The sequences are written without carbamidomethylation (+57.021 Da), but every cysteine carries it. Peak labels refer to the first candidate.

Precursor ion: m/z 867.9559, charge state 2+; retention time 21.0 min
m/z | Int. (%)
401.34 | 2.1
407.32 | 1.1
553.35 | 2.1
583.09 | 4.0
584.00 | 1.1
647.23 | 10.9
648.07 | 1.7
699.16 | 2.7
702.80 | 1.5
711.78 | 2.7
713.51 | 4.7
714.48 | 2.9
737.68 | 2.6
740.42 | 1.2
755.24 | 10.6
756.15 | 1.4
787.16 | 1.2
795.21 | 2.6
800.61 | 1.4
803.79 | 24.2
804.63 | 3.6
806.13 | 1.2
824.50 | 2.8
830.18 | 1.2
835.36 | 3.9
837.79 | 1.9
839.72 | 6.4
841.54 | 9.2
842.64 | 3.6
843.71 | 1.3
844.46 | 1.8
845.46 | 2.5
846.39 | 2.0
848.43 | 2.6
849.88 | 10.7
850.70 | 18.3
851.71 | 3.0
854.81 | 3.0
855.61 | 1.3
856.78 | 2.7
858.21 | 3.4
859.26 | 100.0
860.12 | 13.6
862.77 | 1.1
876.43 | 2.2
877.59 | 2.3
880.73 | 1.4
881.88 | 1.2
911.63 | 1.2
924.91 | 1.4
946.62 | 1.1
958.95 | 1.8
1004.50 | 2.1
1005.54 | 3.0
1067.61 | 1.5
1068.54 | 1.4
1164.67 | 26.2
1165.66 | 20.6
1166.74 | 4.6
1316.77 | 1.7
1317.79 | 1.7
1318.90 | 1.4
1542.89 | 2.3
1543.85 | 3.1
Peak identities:
y3	401.34
y6	713.51
y7	841.54
y10	1164.67
y10^2+	583.09
y11^2+	647.23
y13^2+	755.24
y14^2+	803.79
y7-NH3	824.50
b5-H2O	553.35
b8-H2O	876.43
b8-NH3	877.59
b9-H2O	1004.50
b9-NH3	1005.54
b14-H2O	1542.89
b14-NH3	1543.85
precursor-H2O^2+	859.26
y6 iso1	714.48
y7 iso1	842.64
y10 iso1	1165.66
First choice: EPSEKPPEKPSKPER
Confidence in the match: very high
Competing matches: n/a
Formula: C75H123N21O26
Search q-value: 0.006
Measured neutral mass: 1733.897 Da
Stretches of unproven order: S3-E4, P6-E8, P10-K12, P13-R15

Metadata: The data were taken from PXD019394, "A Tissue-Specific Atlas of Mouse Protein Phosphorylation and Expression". The sample analysed here came from Mus musculus. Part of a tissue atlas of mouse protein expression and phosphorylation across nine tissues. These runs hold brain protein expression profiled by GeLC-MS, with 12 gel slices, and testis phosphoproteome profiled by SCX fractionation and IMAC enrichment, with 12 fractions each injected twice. The sample: run type: fraction series; material: brain; extract: whole proteome, in-gel tryptic digest; fraction: 1. Protease for the digest: trypsin. Precursors were fragmented using CID; instrument: LTQ Orbitrap. MS2 resolution: low (0.5 m/z tolerance).